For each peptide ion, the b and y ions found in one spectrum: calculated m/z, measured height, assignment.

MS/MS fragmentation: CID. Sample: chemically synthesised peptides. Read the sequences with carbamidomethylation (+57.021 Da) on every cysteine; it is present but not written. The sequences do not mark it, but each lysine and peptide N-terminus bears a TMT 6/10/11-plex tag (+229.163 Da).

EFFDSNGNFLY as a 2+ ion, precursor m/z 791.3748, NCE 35
295.165	231 y2
359.213	154 b1
442.234	77 y3
506.281	154 b2
653.350	385 b3
727.341	154 y6
768.377	615 b4
814.373	77 y7
855.409	154 b5
929.400	154 y8
969.452	154 b6
1140.516	308 b8
1287.584	1000 b9

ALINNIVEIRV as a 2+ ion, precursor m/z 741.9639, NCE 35
274.187	30 y2
301.207	260 b1
364.737	30 y6²⁺
387.271	640 y3
414.291	600 b2
478.780	20 y8²⁺
516.314	110 y4
527.375	380 b3
535.322	50 y9²⁺
591.864	80 y10²⁺
615.382	110 y5
641.418	270 b4
683.424	840 b10²⁺
728.466	100 y6
755.461	320 b5
842.509	100 y7
868.545	380 b6
956.552	350 y8
967.614	320 b7
1069.636	330 y9
1096.656	1000 b8
1182.720	300 y10
1209.740	70 b9

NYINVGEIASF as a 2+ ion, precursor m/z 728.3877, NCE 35
253.118	143 y2
324.155	143 y3
437.239	286 y4
507.276	524 b2
566.282	95 y5
620.361	238 b3
623.304	381 y6
734.403	143 b4
833.472	476 b5
836.415	191 y8
890.493	48 b6
949.499	48 y9
1019.536	1000 b7
1132.620	572 b8
1203.657	286 b9

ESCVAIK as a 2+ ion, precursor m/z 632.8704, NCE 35
330.236	30 y4²⁺
359.213	410 b1
376.276	1000 y1
446.245	160 b2
453.768	20 y6²⁺
489.360	440 y2
560.397	660 y3
606.275	440 b3
659.465	270 y4
705.344	390 b4
776.381	730 b5
819.496	210 y5
889.465	590 b6
906.528	700 y6

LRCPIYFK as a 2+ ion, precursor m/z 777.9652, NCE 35
343.254	160 b1
376.276	640 y1
378.723	10 b4²⁺
499.355	320 b2
516.797	60 b6²⁺
523.344	470 y2
528.791	20 y6²⁺
590.331	70 b7²⁺
606.842	200 y7²⁺
659.386	170 b3
686.407	550 y3
756.439	1000 b4
799.492	70 y4
869.523	260 b5
896.544	850 y5
1032.586	310 b6
1056.575	510 y6
1179.655	450 b7
1212.676	160 y7

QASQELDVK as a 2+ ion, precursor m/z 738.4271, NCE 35
358.229	350 b1
376.276	270 y1
429.266	140 b2
475.344	900 y2
516.298	120 b3
590.371	160 y3
644.357	110 b4
703.455	200 y4
773.399	230 b5
832.498	120 y5
886.483	110 b6
960.556	70 y6
1001.510	1000 b7
1047.588	220 y7
1100.578	200 b8
1118.625	400 y8

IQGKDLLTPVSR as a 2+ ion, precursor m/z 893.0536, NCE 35
343.254	70 b1
458.272	180 y4
471.313	50 b2
528.334	20 b3
557.355	60 b6²⁺
559.320	80 y5
613.897	100 b7²⁺
657.901	40 y10²⁺
664.421	100 b8²⁺
672.404	60 y6
712.948	50 b9²⁺
721.930	80 y11²⁺
762.482	110 b10²⁺
785.488	1000 y7
805.998	90 b11²⁺
885.592	40 b4
900.515	30 y8
1000.619	890 b5
1113.703	70 b6
1226.787	150 b7
1257.773	10 y9
1314.794	90 y10
1327.835	180 b8
1424.888	30 b9
1442.853	60 y11
1523.956	20 b10
1610.988	40 b11

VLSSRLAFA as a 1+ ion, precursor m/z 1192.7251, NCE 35
442.323	264 b2
529.355	208 b3
577.346	69 y5
616.387	139 b4
664.378	111 y6
751.410	97 y7
772.488	583 b5
864.494	208 y8
885.572	139 b6
956.609	250 b7
1103.677	1000 b8